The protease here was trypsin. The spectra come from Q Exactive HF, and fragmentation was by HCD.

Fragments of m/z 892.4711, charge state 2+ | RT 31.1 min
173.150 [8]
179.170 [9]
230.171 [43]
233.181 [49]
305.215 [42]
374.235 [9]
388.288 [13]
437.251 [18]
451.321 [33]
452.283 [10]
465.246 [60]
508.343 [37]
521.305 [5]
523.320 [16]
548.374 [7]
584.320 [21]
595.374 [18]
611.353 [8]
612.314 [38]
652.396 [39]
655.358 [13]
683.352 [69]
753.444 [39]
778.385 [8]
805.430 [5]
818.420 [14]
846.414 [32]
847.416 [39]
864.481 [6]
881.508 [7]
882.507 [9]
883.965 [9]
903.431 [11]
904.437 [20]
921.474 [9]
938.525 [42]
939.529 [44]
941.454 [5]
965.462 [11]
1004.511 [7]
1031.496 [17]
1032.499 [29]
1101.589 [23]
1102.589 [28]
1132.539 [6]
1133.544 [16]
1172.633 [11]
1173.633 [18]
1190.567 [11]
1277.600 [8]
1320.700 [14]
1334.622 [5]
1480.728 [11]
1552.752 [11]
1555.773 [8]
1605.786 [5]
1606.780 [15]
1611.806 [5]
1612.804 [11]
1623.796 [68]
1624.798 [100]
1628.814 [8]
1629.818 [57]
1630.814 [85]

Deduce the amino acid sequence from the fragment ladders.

The precursor ion at m/z 892.4711 carries charge 2+, so its neutral mass is 1782.928 Da.

With water plus a proton (19.018) as the starting point, the y ladder from the C-terminus reads:
y1 451.321: +432.303 = K(+304.21)
y2 508.343: +57.022 = G
y3 595.374: +87.031 = S
y4 652.396: +57.022 = G
y5 753.444: +101.048 = T
y6 881.508: +128.064 = Q
y7 938.525: +57.017 = G
y8 1101.589: +163.064 = Y
y9 1172.633: +71.044 = A
MH+ minus the last y ion: 611.30 = a gap consistent with C(+57.02) + F, after taking off the terminal +304.21

Reading the b ions from the N-terminus, with a proton (1.007) as the start:
b1 465.246: +464.239 = C(+57.02) with the terminal +304.21
b2 612.314: +147.068 = F
b3 683.352: +71.038 = A
b4 846.414: +163.062 = Y
b5 903.431: +57.017 = G
b6 1031.496: +128.065 = Q
b7 1132.539: +101.043 = T

The assignment is (tmtpro)-C(cam)FAYGQTGSGK(tmtpro), and calculation gives its mass as 1782.922 Da.

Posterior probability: 99%
Assignments:
305.215	cleaved tag
437.251	a1
451.321	y1
465.246	b1
508.343	y2
584.320	a2
595.374	y3
612.314	b2
652.396	y4
655.358	a3
683.352	b3
753.444	y5
818.420	a4
846.414	b4
864.481	y6-NH3
881.508	y6
883.965	precursor-NH3²⁺
903.431	b5
938.525	y7
939.529	y7 M+1
1031.496	b6
1101.589	y8
1102.589	y8 M+1
1132.539	b7
1172.633	y9